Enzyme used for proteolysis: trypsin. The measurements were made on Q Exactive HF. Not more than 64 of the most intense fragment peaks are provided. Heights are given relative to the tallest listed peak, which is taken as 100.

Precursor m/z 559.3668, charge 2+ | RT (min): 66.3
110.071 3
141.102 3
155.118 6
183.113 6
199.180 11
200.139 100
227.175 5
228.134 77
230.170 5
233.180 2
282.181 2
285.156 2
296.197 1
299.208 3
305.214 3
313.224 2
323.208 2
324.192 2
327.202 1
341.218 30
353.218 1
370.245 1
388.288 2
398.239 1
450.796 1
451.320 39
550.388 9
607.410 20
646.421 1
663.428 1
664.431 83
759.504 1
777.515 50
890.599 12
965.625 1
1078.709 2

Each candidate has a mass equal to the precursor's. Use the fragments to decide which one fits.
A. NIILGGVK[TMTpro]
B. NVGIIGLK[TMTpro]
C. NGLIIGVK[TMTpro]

A: NIILGGVK[TMTpro].

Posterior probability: 99%
Annotated peaks: 199.180 II-28 internal, 200.139 a2, 227.175 II internal, 228.134 b2, 305.214 tag ion, 313.224 a3, 323.208 b3-18, 324.192 b3-17, 327.202 LGGV internal, 341.218 b3, 451.320 y1, 550.388 y2, 607.410 y3, 646.421 y4-18, 664.431 y4, 777.515 y5, 890.599 y6